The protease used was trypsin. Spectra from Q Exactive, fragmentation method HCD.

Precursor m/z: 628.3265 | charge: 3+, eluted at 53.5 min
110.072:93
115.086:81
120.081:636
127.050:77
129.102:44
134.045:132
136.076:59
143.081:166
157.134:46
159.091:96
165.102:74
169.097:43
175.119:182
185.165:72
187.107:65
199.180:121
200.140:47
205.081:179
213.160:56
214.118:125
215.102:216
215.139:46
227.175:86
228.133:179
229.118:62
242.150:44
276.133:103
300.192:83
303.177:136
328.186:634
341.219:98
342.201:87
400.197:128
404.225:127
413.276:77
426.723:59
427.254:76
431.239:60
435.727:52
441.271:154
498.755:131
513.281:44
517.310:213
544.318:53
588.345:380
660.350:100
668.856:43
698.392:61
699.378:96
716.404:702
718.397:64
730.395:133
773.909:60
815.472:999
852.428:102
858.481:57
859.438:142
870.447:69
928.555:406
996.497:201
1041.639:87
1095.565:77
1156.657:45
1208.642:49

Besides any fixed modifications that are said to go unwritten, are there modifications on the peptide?
Nope.

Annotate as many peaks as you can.
175.119: y1 +R, 303.177: y2 +Q, 431.239: y3 +Q, 544.318: y4 +L, 730.395: y5 +W, 859.438: y6 +E, 996.497: y7 +H, 498.755: y7^2+, 1095.565: y8 +V, 1208.642: y9 +L, 668.856: y10^2+ +Q, 718.397: y11^2+ +V, 660.350: y10-NH3^2+, 773.909: y12-NH3^2+, 341.219: internal VQL, 110.072: imm(H), 120.081: imm(F), 159.091: imm(W)

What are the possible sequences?
GDFQVQLVHEWLQQR
ID confidence: high

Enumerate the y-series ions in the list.
y1, y2, y3, y4, y5, y6, y7, y8, y9, y10 and y11.

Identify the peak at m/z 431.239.
The ion observed at m/z 431.239 is y3. It represents the last 3 residues (QQR), charge 1+.

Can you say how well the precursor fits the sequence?
Theoretical m/z 628.3235; mass error +4.8 ppm.